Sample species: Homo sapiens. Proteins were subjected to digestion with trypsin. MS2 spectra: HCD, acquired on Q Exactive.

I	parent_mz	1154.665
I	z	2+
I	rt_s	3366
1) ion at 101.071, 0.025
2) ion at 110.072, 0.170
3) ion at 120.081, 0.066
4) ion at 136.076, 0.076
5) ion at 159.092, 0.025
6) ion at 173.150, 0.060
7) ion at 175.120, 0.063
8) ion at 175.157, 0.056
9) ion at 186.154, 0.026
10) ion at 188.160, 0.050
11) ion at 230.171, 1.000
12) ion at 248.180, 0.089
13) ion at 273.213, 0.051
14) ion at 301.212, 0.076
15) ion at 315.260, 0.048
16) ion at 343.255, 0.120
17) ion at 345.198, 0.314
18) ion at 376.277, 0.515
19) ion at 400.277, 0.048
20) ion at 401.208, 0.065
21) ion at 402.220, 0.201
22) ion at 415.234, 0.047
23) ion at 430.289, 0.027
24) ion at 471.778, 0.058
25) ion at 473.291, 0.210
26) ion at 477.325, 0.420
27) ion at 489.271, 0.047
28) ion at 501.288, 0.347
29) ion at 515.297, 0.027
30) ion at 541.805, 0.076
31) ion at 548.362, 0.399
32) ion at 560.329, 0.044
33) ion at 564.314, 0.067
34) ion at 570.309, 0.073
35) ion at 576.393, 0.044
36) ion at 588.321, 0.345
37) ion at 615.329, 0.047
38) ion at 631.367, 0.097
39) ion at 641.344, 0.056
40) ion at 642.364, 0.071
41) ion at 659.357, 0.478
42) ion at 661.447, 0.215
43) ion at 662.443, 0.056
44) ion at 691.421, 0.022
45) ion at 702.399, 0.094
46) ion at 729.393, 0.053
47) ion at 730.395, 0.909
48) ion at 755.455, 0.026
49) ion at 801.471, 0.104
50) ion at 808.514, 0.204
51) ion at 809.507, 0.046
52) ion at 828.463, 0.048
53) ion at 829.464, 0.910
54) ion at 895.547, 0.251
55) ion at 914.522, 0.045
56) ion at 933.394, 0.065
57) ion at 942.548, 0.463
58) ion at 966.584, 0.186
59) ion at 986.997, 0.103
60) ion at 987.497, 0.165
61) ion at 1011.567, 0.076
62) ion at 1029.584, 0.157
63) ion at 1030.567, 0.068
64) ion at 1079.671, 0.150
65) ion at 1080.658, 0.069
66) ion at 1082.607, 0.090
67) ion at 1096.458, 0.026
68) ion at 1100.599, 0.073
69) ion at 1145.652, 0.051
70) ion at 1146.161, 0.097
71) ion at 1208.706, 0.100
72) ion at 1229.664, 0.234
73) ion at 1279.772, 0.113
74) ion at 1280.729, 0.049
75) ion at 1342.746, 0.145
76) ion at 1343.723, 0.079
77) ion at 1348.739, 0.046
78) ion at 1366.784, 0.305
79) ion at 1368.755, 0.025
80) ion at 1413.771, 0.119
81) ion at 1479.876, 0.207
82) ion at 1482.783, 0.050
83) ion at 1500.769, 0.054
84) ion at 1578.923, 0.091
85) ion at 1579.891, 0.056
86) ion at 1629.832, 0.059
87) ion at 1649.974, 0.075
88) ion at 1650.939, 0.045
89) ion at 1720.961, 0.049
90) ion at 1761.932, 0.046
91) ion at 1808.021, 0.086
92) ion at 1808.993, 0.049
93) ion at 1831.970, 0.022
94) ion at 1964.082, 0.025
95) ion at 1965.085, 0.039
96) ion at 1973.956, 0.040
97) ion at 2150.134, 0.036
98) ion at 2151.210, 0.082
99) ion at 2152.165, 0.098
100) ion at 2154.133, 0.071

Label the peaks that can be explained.
376.277: y1 +K(tmt) | 477.325: y2 +T | 548.362: y3 +A | 661.447: y4 +L | 808.514: y5 +F | 895.547: y6 +S | 966.584: y7 +A | 1079.671: y8 +L | 1208.706: y9 +E | 1366.784: y11 +SA | 1479.876: y12 +I | 1578.923: y13 +V | 1649.974: y14 +A | 345.198: b1 +(tmt)-D | 402.220: b2 +G | 501.288: b3 +V | 588.321: b4 +S | 659.357: b5 +A | 730.395: b6 +A | 829.464: b7 +V | 942.548: b8 +I | 1029.584: b9 +S | 1229.664: b11 +AE | 1342.746: b12 +L | 1413.771: b13 +A | 631.367: y10-H2O++ | 570.309: b4-H2O | 641.344: b5-H2O | 1011.567: b9-H2O | 1082.607: b10-H2O | 473.291: a3 | 560.329: a4 | 702.399: a6 | 801.471: a7 | 1145.652: precursor-H2O++ | 1146.161: precursor-NH3++ | 120.081: imm. F | 230.171: intact tag

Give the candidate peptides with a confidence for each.
1. (tmt)-DGVSAAVISAELASFLATK(tmt), 99%

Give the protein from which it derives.
Phosphopentomutase (PGM2, Q96G03), residues 439 to 457.

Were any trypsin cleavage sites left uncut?
No, none.

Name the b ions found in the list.
b1, b2, b3, b4, b5, b6, b7, b8, b9, b11, b12 and b13.

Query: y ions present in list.
y1, y2, y3, y4, y5, y6, y7, y8, y9, y11, y12, y13 and y14.